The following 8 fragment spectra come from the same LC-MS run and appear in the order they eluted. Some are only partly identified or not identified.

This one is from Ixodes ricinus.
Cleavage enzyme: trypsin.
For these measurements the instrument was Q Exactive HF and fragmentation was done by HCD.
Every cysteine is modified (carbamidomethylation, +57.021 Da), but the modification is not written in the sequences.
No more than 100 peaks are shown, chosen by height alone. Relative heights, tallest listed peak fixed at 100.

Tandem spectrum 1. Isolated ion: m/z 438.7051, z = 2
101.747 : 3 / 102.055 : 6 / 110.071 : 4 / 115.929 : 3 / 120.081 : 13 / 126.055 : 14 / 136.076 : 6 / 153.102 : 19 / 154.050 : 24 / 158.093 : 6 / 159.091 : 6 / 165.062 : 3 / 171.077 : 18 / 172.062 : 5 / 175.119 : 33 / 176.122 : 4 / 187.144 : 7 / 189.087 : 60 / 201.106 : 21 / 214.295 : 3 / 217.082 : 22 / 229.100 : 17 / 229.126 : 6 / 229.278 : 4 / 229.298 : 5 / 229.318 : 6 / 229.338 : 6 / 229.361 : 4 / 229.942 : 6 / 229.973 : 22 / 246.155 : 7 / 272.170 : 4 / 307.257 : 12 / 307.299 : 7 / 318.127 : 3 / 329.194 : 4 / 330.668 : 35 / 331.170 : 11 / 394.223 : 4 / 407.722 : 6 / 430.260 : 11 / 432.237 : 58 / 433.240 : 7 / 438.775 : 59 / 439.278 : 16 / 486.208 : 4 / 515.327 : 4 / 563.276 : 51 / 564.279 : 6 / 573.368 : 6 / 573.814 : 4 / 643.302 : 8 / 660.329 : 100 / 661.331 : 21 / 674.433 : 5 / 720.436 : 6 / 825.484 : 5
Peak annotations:
imm E	102.055
y1-NH3	158.093
imm W	159.091
y1	175.119
y1 isotope	176.122
a2	189.087
internal PM-CO	201.106
b2	217.082
internal PM	229.100
y2-NH3	229.126
y2	246.155
internal MW	318.127
y5++	330.668
y5++ isotope	331.170
y3	432.237
y3 isotope	433.240
y4	563.276
y4 isotope	564.279
y5-NH3	643.302
y5	660.329
y5 isotope	661.331
Suggested sequence: SEPMWAR
ID confidence: 0.99
Runners-up: none close

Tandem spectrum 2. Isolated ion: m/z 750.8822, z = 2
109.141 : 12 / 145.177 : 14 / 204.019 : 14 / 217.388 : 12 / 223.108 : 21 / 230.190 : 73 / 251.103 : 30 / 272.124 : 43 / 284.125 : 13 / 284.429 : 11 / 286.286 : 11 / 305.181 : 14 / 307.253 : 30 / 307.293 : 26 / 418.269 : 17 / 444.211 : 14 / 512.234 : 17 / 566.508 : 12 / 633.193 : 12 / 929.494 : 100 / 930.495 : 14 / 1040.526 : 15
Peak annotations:
b3	272.124
internal PAD	284.125
y3	305.181
y4	418.269
b5	444.211
internal PADEV	512.234
y9	929.494
y9 isotope	930.495
y10-NH3	1040.526
Suggested sequence: GDVATQPADEVISAK
ID confidence: 0.90
Runners-up: none close

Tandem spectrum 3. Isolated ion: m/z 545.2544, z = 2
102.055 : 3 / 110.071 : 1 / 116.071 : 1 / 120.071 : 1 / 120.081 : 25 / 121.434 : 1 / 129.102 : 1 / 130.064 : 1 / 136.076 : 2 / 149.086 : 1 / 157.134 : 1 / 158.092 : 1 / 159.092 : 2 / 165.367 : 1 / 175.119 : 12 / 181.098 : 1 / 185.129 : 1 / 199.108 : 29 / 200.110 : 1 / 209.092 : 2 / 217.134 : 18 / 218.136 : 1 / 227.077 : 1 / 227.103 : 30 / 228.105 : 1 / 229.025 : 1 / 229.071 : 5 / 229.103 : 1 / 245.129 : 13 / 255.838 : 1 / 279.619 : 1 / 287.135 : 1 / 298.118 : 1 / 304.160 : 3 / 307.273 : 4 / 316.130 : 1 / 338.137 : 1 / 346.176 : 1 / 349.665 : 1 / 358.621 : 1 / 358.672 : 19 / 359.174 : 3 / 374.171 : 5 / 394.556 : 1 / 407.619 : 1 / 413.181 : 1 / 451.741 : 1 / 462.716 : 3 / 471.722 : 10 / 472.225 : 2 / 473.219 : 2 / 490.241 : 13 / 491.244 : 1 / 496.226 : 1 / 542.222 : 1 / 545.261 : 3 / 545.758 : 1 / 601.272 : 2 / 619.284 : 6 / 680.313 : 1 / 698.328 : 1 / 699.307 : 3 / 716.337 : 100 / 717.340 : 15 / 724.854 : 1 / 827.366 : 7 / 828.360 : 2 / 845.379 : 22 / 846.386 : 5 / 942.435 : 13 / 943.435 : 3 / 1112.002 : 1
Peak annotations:
imm E	102.055
imm F	120.081
y1-NH3	158.092
imm W	159.092
y1	175.119
internal PE-CO	199.108
internal PE-CO isotope	200.110
internal PE-H2O	209.092
a2	217.134
a2 isotope	218.136
internal PE	227.103
internal PE isotope	228.105
b2	245.129
y2-NH3	287.135
internal EW-H2O	298.118
y2	304.160
internal EW	316.130
a3	346.176
y5-H2O++	349.665
y5++	358.672
y5++ isotope	359.174
b3	374.171
internal PEW	413.181
y7-H2O++	462.716
y7++	471.722
y7++ isotope	472.225
y3-NH3	473.219
y3	490.241
y3 isotope	491.244
internal EPEW	542.222
y4-H2O	601.272
y4	619.284
y5-H2O	698.328
y5-NH3	699.307
y5	716.337
y5 isotope	717.340
y6-H2O	827.366
y6	845.379
y6 isotope	846.386
y7	942.435
y7 isotope	943.435
Suggested sequence: FPEPEWER
ID confidence: 0.99
Runners-up: none close

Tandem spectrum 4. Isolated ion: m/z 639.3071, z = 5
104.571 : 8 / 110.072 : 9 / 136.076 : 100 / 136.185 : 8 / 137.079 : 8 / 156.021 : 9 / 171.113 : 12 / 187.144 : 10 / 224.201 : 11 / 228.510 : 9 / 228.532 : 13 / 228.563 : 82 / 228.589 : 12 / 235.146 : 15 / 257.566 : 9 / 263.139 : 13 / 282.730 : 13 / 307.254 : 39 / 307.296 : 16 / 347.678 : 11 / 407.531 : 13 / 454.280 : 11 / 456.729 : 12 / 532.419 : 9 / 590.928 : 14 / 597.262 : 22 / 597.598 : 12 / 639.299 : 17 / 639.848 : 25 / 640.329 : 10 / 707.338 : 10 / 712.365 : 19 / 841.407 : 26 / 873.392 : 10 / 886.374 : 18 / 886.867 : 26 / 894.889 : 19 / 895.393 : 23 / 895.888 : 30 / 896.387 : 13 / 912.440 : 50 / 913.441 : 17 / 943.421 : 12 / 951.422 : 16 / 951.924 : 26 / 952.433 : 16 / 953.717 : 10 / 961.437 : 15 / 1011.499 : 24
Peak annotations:
imm H	110.072
imm Y	136.076
imm Y isotope	137.079
internal GL	171.113
internal YV-CO	235.146
internal YV	263.139
y6-H2O++	347.678
y4	454.280
y8++	456.729
b12-NH3++	707.338
y6	712.365
y7	841.407
y15-NH3++	873.392
b15-H2O++	894.889
b15-NH3++	895.393
b15-NH3++ isotope	895.888
b15-NH3++ 2nd isotope	896.387
y8	912.440
y8 isotope	913.441
b16-H2O++	951.422
b16-NH3++	951.924
b16-NH3++ isotope	952.433
y9	1011.499
Suggested sequence: QFYVREEGLHGNCDTLYVVAEEEGHLK
ID confidence: 0.60
Runners-up: anything else (prob. 0.40)

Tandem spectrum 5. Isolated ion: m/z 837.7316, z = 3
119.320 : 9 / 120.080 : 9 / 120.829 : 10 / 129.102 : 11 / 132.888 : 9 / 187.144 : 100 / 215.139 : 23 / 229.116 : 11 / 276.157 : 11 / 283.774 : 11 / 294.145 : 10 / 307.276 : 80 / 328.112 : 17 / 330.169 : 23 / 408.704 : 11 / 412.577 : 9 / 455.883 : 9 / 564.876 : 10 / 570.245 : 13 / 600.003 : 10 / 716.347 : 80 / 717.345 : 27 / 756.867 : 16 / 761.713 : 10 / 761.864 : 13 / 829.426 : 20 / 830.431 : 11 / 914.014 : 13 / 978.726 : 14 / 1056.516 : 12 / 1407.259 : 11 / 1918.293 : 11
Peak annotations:
y1-H2O	129.102
a2	187.144
b2	215.139
internal LD	229.116
y2	276.157
internal PDD	328.112
b3	330.169
y6	716.347
y6 isotope	717.345
y7	829.426
y7 isotope	830.431
Suggested sequence: TLDLEEVHDANTDTQLPDDLEK
ID confidence: 0.60
Runners-up: anything else (prob. 0.40)

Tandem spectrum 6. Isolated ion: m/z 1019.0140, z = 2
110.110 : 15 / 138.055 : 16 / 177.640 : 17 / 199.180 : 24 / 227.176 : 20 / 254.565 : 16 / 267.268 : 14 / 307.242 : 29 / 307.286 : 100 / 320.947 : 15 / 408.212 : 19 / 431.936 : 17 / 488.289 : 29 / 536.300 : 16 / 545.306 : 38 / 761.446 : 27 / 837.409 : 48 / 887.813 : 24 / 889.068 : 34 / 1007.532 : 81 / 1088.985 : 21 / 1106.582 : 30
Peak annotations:
a2	199.180
b2	227.176
y4	488.289
y5	545.306
y7	837.409
y9	1007.532
y10	1106.582
Suggested sequence: IITGSEDNTVGIYEGPPFK
ID confidence: 0.90
Runners-up: none close

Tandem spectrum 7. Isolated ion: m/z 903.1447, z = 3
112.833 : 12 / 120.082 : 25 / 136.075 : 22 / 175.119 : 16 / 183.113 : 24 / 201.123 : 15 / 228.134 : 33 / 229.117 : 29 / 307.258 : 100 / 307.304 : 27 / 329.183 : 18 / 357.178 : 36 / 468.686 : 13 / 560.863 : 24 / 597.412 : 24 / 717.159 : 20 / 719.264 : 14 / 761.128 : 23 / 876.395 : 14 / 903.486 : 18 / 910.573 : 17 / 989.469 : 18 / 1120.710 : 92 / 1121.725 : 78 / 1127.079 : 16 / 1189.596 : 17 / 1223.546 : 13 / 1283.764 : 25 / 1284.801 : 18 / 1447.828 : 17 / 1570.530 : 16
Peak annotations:
imm F	120.082
imm Y	136.075
y1	175.119
internal VE-CO	201.123
b3	228.134
internal VE	229.117
a4	329.183
b4	357.178
y10++	560.863
y5	597.412
y8	910.573
y10	1120.710
y11	1283.764
Suggested sequence: GAVEVYASSFSYYYPIGQKPVILR
ID confidence: 0.90
Runners-up: none close

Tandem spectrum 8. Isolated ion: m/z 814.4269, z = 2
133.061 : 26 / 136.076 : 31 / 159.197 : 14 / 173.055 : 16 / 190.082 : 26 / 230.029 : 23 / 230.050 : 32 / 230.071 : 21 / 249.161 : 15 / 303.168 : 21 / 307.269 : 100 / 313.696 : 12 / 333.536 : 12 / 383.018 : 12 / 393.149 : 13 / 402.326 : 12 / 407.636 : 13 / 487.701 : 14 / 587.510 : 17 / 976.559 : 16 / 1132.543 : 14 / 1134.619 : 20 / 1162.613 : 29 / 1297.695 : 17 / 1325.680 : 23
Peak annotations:
y1	133.061
imm Y	136.076
y2-NH3	173.055
y2	190.082
y3	303.168
a11	1134.619
b11	1162.613
a12	1297.695
b12	1325.680
Suggested sequence: SNSVLSRLFSAYLGN
ID confidence: 0.90
Runners-up: none close